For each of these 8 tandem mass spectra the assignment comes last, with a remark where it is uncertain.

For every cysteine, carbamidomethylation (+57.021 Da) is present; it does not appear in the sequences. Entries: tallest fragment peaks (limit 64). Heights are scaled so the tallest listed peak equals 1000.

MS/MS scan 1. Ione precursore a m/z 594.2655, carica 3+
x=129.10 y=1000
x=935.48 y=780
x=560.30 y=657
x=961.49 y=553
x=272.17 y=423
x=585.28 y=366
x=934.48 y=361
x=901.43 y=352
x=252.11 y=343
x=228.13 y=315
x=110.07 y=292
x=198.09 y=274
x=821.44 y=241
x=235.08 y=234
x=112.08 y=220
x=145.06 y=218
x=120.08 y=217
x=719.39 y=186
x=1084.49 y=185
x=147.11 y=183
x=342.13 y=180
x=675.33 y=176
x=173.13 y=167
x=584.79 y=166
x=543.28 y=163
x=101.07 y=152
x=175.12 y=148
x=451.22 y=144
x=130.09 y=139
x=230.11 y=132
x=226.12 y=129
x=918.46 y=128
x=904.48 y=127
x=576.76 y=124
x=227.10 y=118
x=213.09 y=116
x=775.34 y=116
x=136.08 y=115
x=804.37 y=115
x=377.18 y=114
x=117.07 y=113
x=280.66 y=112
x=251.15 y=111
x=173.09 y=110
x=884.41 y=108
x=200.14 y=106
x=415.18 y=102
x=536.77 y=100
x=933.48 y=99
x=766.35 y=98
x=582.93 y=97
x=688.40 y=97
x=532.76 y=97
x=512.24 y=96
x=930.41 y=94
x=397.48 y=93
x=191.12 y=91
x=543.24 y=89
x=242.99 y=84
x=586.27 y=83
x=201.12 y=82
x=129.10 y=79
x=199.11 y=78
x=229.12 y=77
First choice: not identified

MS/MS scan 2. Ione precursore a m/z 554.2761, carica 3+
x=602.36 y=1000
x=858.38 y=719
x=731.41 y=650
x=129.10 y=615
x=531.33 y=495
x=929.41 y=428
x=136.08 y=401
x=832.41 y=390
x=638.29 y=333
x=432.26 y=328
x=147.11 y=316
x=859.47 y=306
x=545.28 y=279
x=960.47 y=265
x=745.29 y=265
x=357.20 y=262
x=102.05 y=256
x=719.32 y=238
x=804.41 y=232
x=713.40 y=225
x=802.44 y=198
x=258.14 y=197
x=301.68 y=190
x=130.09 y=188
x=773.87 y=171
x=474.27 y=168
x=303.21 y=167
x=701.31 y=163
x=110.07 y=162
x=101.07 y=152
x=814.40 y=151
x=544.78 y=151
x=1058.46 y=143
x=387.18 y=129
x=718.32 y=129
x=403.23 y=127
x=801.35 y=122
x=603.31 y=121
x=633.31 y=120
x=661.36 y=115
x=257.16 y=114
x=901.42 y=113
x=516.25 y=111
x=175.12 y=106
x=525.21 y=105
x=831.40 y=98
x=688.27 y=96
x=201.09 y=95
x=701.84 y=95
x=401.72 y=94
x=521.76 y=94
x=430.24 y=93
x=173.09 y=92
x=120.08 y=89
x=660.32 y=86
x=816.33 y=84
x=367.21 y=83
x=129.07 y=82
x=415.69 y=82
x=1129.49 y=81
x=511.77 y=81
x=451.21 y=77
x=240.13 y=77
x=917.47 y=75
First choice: AKVMN[+0.9840]AY[+79.9663]SLADIKR
Assignment confidence: 0.60
Lower-ranked matches: AKVMN[+0.9840]AYS[+79.9663]LADIKR (prob. 0.30)
Too few site-determining ions to place the modification firmly.
Identified fragments (top candidate): 136.08 = imm(Y), 175.12 = y1, 257.16 = y4-H2O^2, 301.68 = y5^2, 303.21 = y2, 387.18 = internal-SLAD, 531.33 = y4, 545.28 = b5, 602.36 = y5

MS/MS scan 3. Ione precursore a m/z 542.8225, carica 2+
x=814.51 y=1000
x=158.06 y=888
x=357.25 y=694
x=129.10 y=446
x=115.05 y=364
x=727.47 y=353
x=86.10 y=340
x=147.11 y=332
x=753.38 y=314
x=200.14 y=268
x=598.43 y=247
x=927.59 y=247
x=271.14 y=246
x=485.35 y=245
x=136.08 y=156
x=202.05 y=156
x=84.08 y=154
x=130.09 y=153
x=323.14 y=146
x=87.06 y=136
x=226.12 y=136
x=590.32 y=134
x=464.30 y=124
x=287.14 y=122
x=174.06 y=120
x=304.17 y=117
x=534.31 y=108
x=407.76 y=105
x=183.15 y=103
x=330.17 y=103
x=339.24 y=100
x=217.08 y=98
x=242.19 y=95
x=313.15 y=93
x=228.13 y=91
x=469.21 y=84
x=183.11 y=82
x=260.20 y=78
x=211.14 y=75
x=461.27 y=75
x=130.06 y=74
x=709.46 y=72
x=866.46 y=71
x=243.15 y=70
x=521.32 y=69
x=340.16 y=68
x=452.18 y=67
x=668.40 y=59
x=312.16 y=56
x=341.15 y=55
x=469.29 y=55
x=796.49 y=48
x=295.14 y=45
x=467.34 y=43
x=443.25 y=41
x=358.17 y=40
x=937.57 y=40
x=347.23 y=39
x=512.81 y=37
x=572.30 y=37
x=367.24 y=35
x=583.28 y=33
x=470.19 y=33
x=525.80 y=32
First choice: [+42.0106]-N[+0.9840]LSEIKPIK
Assignment confidence: 0.55
Lower-ranked matches: [+42.0106]-NLSEIKPIK picked at isotope +1 (prob. 0.30)
The 1 Da shift has two readings: isotope or deamidation.
Identified fragments (top candidate): 84.08 = imm(K-NH3), 86.10 = imm(L/I), 129.10 = y1-H2O, 130.09 = y1-NH3, 147.11 = y1, 183.15 = internal-PI-CO, 211.14 = internal-PI, 217.08 = internal-SE, 242.19 = y2-H2O, 260.20 = y2, 330.17 = a3, 339.24 = y3-H2O, 357.25 = y3, 407.76 = y7^2, 443.25 = internal-LSEI, 464.30 = y8^2, 467.34 = y4-H2O, 485.35 = y4, 598.43 = y5, 709.46 = y6-H2O, 727.47 = y6, 796.49 = y7-H2O, 814.51 = y7, 927.59 = y8

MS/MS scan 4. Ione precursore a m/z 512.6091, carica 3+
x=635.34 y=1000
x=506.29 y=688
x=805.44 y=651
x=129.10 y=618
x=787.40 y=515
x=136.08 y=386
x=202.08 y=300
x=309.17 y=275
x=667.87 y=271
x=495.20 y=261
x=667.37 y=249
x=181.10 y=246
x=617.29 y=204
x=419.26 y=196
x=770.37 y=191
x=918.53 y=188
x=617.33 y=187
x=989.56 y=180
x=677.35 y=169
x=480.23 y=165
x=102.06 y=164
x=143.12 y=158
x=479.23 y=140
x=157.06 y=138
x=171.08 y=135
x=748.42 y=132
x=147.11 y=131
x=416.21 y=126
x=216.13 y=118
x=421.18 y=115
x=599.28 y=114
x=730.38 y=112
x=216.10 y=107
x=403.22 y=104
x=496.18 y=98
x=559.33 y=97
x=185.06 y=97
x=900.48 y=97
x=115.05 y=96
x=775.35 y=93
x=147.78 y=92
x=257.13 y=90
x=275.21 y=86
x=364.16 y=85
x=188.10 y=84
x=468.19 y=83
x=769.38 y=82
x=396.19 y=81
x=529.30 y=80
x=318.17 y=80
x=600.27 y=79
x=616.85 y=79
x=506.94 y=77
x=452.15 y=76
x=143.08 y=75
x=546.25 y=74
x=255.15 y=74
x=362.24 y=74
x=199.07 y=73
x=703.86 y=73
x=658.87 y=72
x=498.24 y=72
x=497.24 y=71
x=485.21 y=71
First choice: no peptide assigned

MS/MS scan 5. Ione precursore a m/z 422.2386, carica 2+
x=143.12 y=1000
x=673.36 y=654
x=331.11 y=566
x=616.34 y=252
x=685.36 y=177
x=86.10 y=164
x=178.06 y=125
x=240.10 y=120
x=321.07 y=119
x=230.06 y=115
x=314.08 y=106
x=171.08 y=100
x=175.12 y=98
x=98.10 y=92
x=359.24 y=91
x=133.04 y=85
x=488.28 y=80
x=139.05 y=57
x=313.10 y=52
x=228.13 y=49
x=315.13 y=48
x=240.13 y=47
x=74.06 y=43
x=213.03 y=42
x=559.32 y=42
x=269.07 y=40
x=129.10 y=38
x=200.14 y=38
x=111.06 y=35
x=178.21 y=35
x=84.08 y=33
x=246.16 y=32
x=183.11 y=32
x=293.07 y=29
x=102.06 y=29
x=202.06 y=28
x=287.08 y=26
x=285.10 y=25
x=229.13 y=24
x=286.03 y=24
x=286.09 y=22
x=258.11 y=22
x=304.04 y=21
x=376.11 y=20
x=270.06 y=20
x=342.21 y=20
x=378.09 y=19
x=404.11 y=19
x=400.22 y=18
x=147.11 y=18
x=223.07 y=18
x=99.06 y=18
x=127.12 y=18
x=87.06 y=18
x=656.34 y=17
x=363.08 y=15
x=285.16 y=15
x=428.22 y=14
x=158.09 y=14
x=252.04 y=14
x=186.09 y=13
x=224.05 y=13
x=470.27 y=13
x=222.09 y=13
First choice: [+42.0106]-LAQELAR picked at isotope +1
Assignment confidence: 0.90
Calculated monoisotopic mass: 841.4658 Da; Order not shown by the fragments: L1-A2
Identified fragments: 86.10 = imm(L/I), 102.06 = imm(E), 158.09 = y1-NH3, 175.12 = y1, 229.13 = y2-NH3, 246.16 = y2, 342.21 = y3-NH3, 359.24 = y3, 470.27 = y4-H2O, 488.28 = y4, 616.34 = y5

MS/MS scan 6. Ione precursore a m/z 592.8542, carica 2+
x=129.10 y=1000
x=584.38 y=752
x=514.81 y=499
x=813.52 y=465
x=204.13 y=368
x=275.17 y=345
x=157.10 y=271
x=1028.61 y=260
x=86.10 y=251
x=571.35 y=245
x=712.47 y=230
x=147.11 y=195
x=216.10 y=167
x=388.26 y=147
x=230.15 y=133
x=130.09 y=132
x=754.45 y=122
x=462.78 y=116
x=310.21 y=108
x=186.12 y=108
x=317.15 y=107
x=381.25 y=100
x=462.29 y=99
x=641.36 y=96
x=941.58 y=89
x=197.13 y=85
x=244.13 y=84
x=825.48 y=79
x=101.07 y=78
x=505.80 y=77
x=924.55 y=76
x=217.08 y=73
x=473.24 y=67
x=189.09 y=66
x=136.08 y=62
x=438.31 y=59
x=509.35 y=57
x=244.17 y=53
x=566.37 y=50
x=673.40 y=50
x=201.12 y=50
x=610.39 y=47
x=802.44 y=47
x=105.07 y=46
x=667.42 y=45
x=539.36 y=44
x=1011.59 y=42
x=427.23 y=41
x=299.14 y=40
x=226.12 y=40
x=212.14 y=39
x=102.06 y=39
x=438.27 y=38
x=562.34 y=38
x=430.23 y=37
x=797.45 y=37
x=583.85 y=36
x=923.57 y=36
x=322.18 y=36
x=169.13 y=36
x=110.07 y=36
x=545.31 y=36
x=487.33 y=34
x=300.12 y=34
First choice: [+42.0106]-ISQTKPVIAGK picked at isotope +1
Assignment confidence: 0.90
Calculated monoisotopic mass: 1182.6972 Da; Order not shown by the fragments: none
Identified fragments: 86.10 = imm(L/I), 101.07 = imm(Q), 129.10 = y1-H2O, 130.09 = y1-NH3, 147.11 = y1, 169.13 = internal-PV-CO, 186.12 = y2-H2O, 197.13 = internal-PV, 204.13 = y2, 212.14 = internal-TK-H2O, 216.10 = internal-SQ, 230.15 = internal-TK, 244.17 = y5^2, 275.17 = y3, 299.14 = internal-SQT-H2O, 310.21 = internal-PVI, 317.15 = internal-SQT, 381.25 = internal-PVIA, 388.26 = y4, 438.27 = internal-PVIAG, 438.31 = internal-KPVI, 462.29 = y9-H2O^2, 462.78 = y9-NH3^2, 487.33 = y5, 505.80 = y10-H2O^2, 514.81 = y10^2, 584.38 = y6, 712.47 = y7, 813.52 = y8, 923.57 = y9-H2O, 924.55 = y9-NH3, 941.58 = y9, 1011.59 = y10-NH3, 1028.61 = y10

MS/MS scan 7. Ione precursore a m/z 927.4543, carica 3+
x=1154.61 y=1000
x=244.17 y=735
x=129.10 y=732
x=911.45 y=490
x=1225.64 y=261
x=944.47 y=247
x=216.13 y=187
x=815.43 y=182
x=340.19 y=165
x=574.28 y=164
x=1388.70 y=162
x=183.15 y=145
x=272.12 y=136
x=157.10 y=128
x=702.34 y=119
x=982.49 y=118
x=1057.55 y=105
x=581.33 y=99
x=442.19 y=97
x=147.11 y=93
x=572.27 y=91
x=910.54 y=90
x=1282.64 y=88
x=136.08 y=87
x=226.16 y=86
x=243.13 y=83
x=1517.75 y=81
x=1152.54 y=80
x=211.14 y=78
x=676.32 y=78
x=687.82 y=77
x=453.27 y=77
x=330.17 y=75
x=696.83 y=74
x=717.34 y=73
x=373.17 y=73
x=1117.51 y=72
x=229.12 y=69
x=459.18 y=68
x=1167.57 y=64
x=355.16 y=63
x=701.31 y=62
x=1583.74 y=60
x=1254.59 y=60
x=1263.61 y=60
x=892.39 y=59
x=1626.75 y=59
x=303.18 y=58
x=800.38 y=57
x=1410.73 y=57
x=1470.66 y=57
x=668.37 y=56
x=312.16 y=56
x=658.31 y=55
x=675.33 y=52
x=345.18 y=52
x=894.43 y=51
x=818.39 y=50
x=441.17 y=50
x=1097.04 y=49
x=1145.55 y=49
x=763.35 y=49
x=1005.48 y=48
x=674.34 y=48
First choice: LDTSKETTESK[+42.0106]EYAPIELQSQDPK picked at isotope +1
Assignment confidence: 0.50
Lower-ranked matches: [+42.0106]-LDTSKETTESKEYAPIELQSQDPK picked at isotope +1 (prob. 0.40); LDTSK[+42.0106]ETTESKEYAPIELQSQDPK picked at isotope +1 (prob. 0.05)
Too few site-determining ions to place the modification firmly.
Identified fragments (top candidate): 129.10 = y1-H2O, 136.08 = imm(Y), 147.11 = y1, 183.15 = internal-PI-CO, 211.14 = internal-PI, 216.13 = internal-SK, 226.16 = y2-H2O, 229.12 = b2, 243.13 = internal-IE, 244.17 = y2, 312.16 = b3-H2O, 330.17 = b3, 340.19 = internal-PIE, 345.18 = internal-SKE, 453.27 = internal-PIEL, 459.18 = internal-QSQD, 574.28 = y5, 581.33 = internal-PIELQ, 668.37 = internal-PIELQS, 674.34 = b6, 675.33 = b6 13C, 687.82 = b12-NH3^2, 702.34 = y6, 815.43 = y7, 944.47 = y8, 1005.48 = b9, 1057.55 = y9, 1154.61 = y10, 1225.64 = y11, 1388.70 = y12, 1517.75 = y13

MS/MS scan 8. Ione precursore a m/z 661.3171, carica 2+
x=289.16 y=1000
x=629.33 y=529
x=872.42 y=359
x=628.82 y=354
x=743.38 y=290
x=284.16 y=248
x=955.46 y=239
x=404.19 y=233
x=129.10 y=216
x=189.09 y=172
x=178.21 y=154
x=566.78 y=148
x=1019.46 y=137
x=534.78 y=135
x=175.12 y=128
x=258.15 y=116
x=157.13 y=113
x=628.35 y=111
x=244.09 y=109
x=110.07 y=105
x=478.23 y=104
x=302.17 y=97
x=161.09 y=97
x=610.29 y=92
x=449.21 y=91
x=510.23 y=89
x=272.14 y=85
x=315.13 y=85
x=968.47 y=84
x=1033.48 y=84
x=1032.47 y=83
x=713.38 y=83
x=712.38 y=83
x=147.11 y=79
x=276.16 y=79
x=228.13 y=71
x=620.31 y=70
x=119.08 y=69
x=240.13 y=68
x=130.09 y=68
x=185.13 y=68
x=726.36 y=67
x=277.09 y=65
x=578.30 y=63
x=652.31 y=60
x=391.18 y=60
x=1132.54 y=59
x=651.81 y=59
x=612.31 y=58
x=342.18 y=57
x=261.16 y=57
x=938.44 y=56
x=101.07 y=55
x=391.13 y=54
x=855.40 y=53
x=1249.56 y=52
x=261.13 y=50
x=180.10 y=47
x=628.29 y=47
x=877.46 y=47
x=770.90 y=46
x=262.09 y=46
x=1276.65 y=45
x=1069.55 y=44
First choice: TSLM[+15.9949]ENPKN[+0.9840]NR picked at isotope +1
Assignment confidence: 0.99
Calculated monoisotopic mass: 1319.6140 Da; Order not shown by the fragments: P7-K8
Identified fragments: 161.09 = a2, 175.12 = y1, 189.09 = b2, 244.09 = internal-EN, 261.13 = internal-LM[+15.9949], 272.14 = y2-NH3, 277.09 = internal-M[+15.9949]E, 284.16 = b3-H2O, 289.16 = y2, 302.17 = b3, 391.13 = internal-M[+15.9949]EN, 404.19 = y3, 449.21 = b4, 478.23 = y8-CH4SO^2, 510.23 = y8^2, 534.78 = y9-CH4SO^2, 566.78 = y9^2, 578.30 = y10-CH4SO^2, 610.29 = y10^2, 612.31 = y5-NH3, 628.29 = b6-CH4SO, 628.82 = prec-CH4SO^2, 629.33 = y5, 651.81 = prec-H2O^2, 652.31 = prec-NH3^2, 726.36 = y6-NH3, 743.38 = y6, 855.40 = y7-NH3, 872.42 = y7, 955.46 = y8-CH4SO, 968.47 = b9-CH4SO, 1019.46 = y8, 1032.47 = b9, 1033.48 = b9 13C, 1132.54 = y9

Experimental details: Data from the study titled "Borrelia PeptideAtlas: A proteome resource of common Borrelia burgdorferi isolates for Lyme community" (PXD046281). This sample is of Borreliella burgdorferi origin. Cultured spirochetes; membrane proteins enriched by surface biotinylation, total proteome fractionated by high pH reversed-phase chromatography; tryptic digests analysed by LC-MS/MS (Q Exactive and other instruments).